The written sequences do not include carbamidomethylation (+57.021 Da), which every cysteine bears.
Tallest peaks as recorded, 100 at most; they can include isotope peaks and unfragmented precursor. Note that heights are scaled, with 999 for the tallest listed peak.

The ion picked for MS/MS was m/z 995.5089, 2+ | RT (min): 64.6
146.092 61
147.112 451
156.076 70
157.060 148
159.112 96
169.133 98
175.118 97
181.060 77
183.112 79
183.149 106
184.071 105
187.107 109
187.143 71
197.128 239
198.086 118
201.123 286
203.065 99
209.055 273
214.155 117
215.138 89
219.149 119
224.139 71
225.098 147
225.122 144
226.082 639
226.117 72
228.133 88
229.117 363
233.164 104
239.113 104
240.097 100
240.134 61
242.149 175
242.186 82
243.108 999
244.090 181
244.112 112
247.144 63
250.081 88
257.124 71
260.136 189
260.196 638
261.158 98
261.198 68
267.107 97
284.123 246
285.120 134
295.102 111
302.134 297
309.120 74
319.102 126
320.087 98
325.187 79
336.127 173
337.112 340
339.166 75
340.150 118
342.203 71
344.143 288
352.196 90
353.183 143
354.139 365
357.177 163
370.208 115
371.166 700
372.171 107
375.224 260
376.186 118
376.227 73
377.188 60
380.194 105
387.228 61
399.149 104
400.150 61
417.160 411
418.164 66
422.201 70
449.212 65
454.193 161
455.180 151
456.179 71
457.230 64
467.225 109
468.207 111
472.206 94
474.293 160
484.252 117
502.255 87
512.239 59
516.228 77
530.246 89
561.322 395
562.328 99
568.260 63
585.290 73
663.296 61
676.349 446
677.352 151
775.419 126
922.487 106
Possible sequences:
- NQQLQDLDLFVN(deam)SVDLK, probability 0.50
- NQQLQDLDIFVN(deam)SVDIK, probability 0.50
The sequence fits with Ile and with Leu.
Identified fragments (top candidate): 147.112 y1+, 260.196 y2+, 375.224 y3+, 474.293 y4+, 561.322 y5+, 676.349 y6+, 775.419 y7+, 922.487 y8+, 243.108 b2+, 371.166 b3+, 484.252 b4+, 242.186 y2-H2O+, 225.098 b2-H2O+, 226.082 b2-NH3+, 354.139 b3-NH3+, 467.225 b4-NH3+, 284.123 VN(deam)S-H2O internal, 302.134 VN(deam)S internal, 342.203 LDL internal, 344.143 DLD internal, 357.177 LQD internal, 370.208 QQL internal, 376.186 DLF internal, 417.160 N(deam)SVD internal, 457.230 DLDL internal, 472.206 QDLD internal, 244.112 b2+ iso1, 261.198 y2+ iso1, 372.171 b3+ iso1, 376.227 y3+ iso1, 377.188 DLF internal iso1, 418.164 N(deam)SVD internal iso1, 562.328 y5+ iso1, 677.352 y6+ iso1

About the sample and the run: Proteolysis was carried out with trypsin. The method of fragmentation was HCD.